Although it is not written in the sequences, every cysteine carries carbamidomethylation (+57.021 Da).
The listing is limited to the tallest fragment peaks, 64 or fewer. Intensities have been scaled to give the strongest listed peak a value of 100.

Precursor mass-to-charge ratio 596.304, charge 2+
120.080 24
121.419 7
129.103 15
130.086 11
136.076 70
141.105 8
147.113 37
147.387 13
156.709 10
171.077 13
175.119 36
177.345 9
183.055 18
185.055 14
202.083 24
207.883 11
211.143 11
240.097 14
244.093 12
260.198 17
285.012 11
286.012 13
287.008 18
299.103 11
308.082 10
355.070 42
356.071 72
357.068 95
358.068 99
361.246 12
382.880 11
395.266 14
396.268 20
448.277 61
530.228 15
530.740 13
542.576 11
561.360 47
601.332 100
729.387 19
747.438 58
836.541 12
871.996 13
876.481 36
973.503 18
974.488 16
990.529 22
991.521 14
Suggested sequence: SNNEWISTIK (secure)
Modified residues: none | Molecular formula: C52H82N14O18 | Explained intensity: 30% | Bonds covered: 8 of 9 | From protein: Uncharacterized protein LOC113504527 (LOC113504527, A0A7E5WPM4) | Protein positions: 19-28 | Precursor neutral mass: 1190.593 Da
Peaks accounted for: 129.103: y_1-18, 130.086: y_1-17, 147.113: y_1, 185.055: b_2-17, 202.083: b_2, 260.198: y_2, 299.103: b_3-17, 361.246: y_3, 448.277: y_4, 561.360: y_5, 747.438: y_6, 876.481: y_7, 973.503: y_8-17, 990.529: y_8

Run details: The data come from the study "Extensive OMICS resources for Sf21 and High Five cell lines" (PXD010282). Species listed for the study: Spodoptera frugiperda and Trichoplusia ni. The sample: strain: High Five; material: cells; extract: tryptic peptides, high pH reversed-phase prefractionated; method: MaxQuant Andromeda peak list, HCD FTMS. The protease used was trypsin. Where isotope peaks gave a fragment's charge, it was converted to its singly charged m/z.